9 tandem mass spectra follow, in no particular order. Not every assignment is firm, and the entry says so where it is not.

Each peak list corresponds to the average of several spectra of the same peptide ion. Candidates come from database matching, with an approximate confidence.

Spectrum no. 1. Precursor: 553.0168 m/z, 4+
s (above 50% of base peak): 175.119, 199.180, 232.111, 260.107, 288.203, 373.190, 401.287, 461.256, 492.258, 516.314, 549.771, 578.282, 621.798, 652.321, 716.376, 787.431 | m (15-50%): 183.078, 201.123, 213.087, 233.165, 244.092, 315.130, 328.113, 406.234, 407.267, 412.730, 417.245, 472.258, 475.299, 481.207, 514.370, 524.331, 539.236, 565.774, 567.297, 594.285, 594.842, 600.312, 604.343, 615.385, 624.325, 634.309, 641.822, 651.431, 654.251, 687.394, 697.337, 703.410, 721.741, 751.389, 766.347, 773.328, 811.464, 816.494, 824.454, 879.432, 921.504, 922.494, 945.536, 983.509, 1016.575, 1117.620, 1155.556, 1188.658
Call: WGHSAIVN(deam)TSGN(deam)GDC(cam)HIILR
Posterior probability: 99%
Organism: Escherichia coli | Residues whose order the peaks leave open: W1-A5, N8-T9, G13-D14
What each peak is:
- y1, 175.119
- y2, 288.203
- y3, 401.287
- y6 2+, 406.234
- y8 2+, 492.258
- y4, 514.370
- b5, 539.236
- y9 2+, 549.771
- y10 2+, 578.282
- y11 2+, 621.798
- a6, 624.325
- b6-H2O, 634.309
- y5, 651.431
- b6, 652.321
- b7, 751.389
- y6, 811.464
- y8, 983.509
- y10, 1155.556

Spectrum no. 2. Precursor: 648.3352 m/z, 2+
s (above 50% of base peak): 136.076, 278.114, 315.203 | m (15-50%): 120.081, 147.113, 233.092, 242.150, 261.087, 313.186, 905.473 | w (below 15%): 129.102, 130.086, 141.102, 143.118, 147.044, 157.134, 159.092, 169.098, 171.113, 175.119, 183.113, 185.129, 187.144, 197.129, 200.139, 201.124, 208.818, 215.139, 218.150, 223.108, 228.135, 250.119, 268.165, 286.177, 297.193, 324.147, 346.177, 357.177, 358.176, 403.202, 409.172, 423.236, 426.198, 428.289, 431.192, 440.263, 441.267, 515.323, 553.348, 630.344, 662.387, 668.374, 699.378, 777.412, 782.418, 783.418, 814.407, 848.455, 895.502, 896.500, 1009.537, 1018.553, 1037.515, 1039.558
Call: YNLGADFSLPAK
Posterior probability: 99%
Residues whose order the peaks leave open: Y1-N2
What each peak is:
- imm F, 120.081
- y1-H2O, 129.102
- y1-NH3, 130.086
- imm Y, 136.076
- int. PA-CO, 141.102
- int. LG-CO, 143.118
- y1, 147.113
- int. PA, 169.098
- int. LG, 171.113
- y2-H2O, 200.139
- y2-NH3, 201.124
- y2, 218.150
- int. NL, 228.135
- int. LGA, 242.150
- a2, 250.119
- b2-NH3, 261.087
- b2, 278.114
- y3-H2O, 297.193
- y3, 315.203
- int. LGAD, 357.177
- y4, 428.289
- b4-NH3, 431.192
- y5, 515.323
- y6, 662.387
- y7, 777.412
- y8, 848.455
- y9, 905.473
- y10, 1018.553

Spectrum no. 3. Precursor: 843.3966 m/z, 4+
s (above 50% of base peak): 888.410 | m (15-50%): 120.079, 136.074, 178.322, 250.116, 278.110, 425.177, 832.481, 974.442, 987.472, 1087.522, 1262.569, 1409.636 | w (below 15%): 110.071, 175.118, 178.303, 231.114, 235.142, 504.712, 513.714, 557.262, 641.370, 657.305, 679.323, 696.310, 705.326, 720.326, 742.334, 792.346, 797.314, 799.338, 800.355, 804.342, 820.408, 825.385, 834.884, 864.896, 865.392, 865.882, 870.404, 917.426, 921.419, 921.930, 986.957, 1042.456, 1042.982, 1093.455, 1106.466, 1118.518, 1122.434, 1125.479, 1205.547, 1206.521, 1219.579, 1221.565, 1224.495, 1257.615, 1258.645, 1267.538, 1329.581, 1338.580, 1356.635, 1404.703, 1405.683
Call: YVTALGTDSFSQQMLDAWHGENVDTSLTQR
Posterior probability: 60%
Other possibilities: another sequence or form [40%]
What each peak is:
- imm H, 110.071
- imm F, 120.079
- imm Y, 136.074
- y1, 175.118
- a2, 235.142
- y7, 820.408
- y15 2+, 864.896
- y15 2+ M+1, 865.392
- y15 2+ M+2, 865.882
- y17 2+, 986.957
- y11, 1219.579
- y12, 1356.635

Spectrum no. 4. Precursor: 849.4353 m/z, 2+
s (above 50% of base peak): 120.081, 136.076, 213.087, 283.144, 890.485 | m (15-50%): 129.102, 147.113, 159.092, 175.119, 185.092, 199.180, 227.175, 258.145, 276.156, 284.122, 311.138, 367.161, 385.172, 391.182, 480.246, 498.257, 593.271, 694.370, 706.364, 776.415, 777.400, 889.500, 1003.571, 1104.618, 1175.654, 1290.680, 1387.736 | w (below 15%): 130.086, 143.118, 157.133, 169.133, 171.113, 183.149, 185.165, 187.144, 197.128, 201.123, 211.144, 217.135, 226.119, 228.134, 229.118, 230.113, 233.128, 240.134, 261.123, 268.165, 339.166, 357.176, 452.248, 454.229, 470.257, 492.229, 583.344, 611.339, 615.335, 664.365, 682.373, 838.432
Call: YFPDATILALTTN(deam)EK
Posterior probability: 99%
Organism: Escherichia coli | Residues whose order the peaks leave open: Y1-F2, L10-T11
What each peak is:
- imm F, 120.081
- y1-H2O, 129.102
- y1-NH3, 130.086
- imm Y, 136.076
- y1, 147.113
- int. PD-CO, 185.092
- int. IL-CO, 199.180
- int. PD, 213.087
- int. IL, 227.175
- y2-H2O, 258.145
- y2, 276.156
- a2, 283.144
- int. PDA, 284.122
- b2, 311.138
- int. PDAT, 385.172
- y3, 391.182
- y4, 492.229
- int. PDATI, 498.257
- int. PDATIL, 611.339
- y13 2+, 694.370
- y6, 706.364
- y7, 777.400
- y8, 890.485
- y9, 1003.571
- y10, 1104.618
- y11, 1175.654
- y12, 1290.680
- y13, 1387.736

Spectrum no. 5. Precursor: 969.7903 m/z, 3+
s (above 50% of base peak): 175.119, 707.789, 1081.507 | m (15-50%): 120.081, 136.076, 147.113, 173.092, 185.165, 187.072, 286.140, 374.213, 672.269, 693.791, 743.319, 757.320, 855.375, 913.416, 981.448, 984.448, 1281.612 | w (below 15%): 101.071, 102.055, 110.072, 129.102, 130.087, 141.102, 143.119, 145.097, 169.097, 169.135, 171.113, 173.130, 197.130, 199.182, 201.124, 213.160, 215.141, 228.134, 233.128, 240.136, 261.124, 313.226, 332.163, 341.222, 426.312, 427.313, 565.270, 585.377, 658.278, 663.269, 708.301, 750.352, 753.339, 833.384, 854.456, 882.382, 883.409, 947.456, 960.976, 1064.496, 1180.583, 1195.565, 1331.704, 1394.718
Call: EGVIT(prop)VEEGSGLENELDVVEGMQFDR
Posterior probability: 90%
Residues whose order the peaks leave open: E1-G2, I4-L16, D17-V18, G21-M22, Q23-D25
What each peak is:
- imm Q, 101.071
- a1, 102.055
- imm F, 120.081
- y1, 175.119
- b2, 187.072
- b3, 286.140
- y4, 565.270
- y6, 753.339
- y7, 882.382
- y8, 981.448
- y10, 1195.565

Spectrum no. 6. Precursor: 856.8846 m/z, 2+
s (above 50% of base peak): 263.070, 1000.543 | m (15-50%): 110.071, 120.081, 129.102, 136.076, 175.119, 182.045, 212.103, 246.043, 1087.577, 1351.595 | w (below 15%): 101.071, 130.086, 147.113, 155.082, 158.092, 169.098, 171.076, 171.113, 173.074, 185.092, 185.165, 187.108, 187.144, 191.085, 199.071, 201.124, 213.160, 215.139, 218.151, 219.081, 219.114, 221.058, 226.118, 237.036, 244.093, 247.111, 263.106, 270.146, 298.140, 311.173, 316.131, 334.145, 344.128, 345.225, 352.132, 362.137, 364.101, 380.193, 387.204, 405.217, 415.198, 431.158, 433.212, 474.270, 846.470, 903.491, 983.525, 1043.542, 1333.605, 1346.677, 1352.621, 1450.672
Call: (bz)-DM(ox)VC(cam)SPGGTTIEAVR
Posterior probability: 99%
Organism: Escherichia coli | Residues whose order the peaks leave open: D1-M2, V3-C4, G8-I11, A13-V14
What each peak is:
- y1-NH3, 158.092
- y1, 175.119
- int. PGG, 212.103
- y3, 345.225
- y4, 474.270
- y8, 846.470
- y9, 903.491
- y10-NH3, 983.525
- y10, 1000.543
- y11, 1087.577
- y13, 1346.677

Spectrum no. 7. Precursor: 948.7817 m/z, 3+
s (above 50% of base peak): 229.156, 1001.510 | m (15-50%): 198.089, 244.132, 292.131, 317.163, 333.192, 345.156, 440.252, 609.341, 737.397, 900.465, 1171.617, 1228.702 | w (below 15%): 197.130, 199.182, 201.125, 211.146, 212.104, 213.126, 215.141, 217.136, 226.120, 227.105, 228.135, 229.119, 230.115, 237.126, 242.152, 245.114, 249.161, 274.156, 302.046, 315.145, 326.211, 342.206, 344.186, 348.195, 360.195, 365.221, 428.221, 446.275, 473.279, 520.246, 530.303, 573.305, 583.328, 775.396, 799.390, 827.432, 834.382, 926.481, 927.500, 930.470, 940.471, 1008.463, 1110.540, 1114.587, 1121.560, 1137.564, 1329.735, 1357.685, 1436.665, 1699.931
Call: YQLDWQLYDFDWGITYQYLGTR
Posterior probability: 99%
Organism: Escherichia coli | Residues whose order the peaks leave open: Y1-Q2, L3-D4, W5-Q6, L7-Y8, D9-D11, G20-R22
What each peak is:
- b2, 292.131
- y3, 333.192
- y6-H2O 2+, 360.195
- y4, 446.275
- b4, 520.246
- y5, 609.341
- y6, 737.397
- b6, 834.382
- y7, 900.465
- y8, 1001.510
- b8, 1110.540
- y9, 1114.587
- y10, 1171.617
- y11, 1357.685

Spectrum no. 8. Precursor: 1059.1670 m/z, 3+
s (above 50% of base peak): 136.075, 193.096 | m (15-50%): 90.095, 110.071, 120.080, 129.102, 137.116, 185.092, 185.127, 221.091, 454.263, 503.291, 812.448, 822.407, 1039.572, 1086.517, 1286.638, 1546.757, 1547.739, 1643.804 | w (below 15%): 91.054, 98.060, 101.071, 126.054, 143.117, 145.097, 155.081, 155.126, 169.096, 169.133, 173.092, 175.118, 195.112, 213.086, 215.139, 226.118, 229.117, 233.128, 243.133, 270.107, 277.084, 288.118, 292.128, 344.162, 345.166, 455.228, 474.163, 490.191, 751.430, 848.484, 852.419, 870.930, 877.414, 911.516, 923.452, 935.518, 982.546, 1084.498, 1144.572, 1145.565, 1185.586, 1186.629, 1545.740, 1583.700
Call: WLAEQGM(ox)VKSGECPPPYTVYAYAN(deam)SLQR
Posterior probability: 80%
Other possibilities: W(ox)LAEQGMVKSGECPPPYTVYAYAN(deam)SLQR [10%]
Organism: Escherichia coli
What each peak is for the leading candidate:
- imm Q, 101.071
- imm Y, 136.075
- y1, 175.118
- int. PPPY, 455.228
- y4, 503.291
- y14 2+, 822.407
- y7, 852.419
- y15 2+, 870.930
- y8, 923.452
- y9, 1086.517
- y10, 1185.586
- y11, 1286.638
- y13, 1546.757
- y13 M+1, 1547.739
- y14, 1643.804

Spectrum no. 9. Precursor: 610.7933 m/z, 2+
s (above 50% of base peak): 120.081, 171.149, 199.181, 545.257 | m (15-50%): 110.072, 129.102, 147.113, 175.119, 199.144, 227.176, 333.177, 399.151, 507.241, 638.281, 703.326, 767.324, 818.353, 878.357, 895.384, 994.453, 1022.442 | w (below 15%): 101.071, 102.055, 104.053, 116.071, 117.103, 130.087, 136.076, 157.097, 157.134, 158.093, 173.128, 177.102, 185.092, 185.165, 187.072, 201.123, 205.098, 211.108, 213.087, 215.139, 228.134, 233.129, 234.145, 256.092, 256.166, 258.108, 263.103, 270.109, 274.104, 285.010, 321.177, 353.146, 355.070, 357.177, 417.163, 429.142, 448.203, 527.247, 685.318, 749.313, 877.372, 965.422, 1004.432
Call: VVGFDGTPDGEK
Posterior probability: 99%
Organism: Escherichia coli | Residues whose order the peaks leave open: G6-T7, G10-E11
What each peak is:
- imm E, 102.055
- imm F, 120.081
- y1-H2O, 129.102
- y1-NH3, 130.087
- y1, 147.113
- int. VG, 157.097
- a2, 171.149
- int. GF-CO, 177.102
- int. PD-CO, 185.092
- int. GE, 187.072
- b2, 199.144
- int. GF, 205.098
- int. PD, 213.087
- int. DGT-H2O, 256.092
- b3, 256.166
- int. FD, 263.103
- int. PDG, 270.109
- int. DGT, 274.104
- y3, 333.177
- int. PDGE, 399.151
- y4, 448.203
- y5-H2O, 527.247
- y5, 545.257
- y7-H2O, 685.318
- y7, 703.326
- y8, 818.353
- y9, 965.422
- y10-H2O, 1004.432
- y10, 1022.442

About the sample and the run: Source organism: Escherichia coli. Note that fragmentation was by HCD.